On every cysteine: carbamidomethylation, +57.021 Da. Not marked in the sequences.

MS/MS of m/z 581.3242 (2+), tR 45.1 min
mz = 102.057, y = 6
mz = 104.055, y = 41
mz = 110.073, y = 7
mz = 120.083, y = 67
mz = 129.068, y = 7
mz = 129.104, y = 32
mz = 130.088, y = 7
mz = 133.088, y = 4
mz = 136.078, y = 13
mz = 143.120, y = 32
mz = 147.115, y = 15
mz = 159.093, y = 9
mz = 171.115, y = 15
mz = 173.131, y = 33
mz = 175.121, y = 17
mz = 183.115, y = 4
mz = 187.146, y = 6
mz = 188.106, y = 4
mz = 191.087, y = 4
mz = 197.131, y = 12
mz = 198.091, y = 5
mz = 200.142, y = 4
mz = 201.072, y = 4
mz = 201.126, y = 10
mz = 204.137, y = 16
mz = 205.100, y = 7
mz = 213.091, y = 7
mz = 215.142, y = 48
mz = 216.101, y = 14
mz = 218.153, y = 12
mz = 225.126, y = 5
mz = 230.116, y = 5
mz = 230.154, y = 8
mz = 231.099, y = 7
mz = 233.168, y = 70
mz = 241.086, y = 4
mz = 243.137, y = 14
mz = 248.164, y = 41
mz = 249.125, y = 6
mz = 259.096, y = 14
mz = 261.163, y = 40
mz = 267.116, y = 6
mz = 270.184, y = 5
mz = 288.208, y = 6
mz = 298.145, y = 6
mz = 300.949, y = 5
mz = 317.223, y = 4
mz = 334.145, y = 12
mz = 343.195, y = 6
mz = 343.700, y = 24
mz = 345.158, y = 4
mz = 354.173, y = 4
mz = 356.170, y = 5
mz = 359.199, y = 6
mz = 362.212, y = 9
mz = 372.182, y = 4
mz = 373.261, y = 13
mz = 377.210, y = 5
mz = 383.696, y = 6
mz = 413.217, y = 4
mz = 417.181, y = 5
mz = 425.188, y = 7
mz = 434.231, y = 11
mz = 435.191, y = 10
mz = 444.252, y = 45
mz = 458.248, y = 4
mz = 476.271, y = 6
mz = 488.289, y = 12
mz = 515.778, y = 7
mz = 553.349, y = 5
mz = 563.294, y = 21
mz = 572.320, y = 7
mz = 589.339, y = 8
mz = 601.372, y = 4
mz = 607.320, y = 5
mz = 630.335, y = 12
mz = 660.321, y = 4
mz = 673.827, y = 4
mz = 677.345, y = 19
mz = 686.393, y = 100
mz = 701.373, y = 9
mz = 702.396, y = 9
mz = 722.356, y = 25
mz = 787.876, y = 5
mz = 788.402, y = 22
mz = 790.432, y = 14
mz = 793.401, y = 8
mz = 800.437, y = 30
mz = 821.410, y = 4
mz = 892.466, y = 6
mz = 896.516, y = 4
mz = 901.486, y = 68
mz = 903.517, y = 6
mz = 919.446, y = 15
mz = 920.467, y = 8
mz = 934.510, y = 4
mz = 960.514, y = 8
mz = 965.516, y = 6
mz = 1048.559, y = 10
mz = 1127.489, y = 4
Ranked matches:
1) LFTNPTDVVR: 0.99
Modifications: none
Chemical formula: C52H84N14O16
Calculated mass: 1160.6190 Da
Error: +12.8 ppm
Share of listed intensity explained: 35%
Backbone bonds with an ion: 8 of 9
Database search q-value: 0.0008
From protein: Fructose-specific PTS enzymes: IIB component (levE, A0A2X0QLZ7)
Protein positions: 82-91
Taxon: Brochothrix thermosphacta
Observed mass: 1160.634 Da
Peptide ends: one end was not made by the enzyme
Stretches of unproven order: none
Peaks accounted for: y6+ = 686.39 | a2+ = 233.17 | y8+ = 901.49 | imm. F = 120.08 | b2+ = 261.16 | y7+ = 800.44 | y6++ = 343.70 | y1+ = 175.12 | y3+ = 373.26 | y4+ = 488.29 | y9+ = 1048.56 | b3+ = 362.21 | y5+ = 589.34 | p-H2O++ = 572.32 | y9-H2O++ = 515.78 | b4-H2O+ = 458.25

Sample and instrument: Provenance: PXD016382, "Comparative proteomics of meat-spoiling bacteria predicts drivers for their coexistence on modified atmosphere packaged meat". Conditions of this sample: material: bacterial cells; medium: meat simulation medium; time: exponential growth phase. For digestion, trypsin was used. Measured on Q Exactive HF-X (HCD).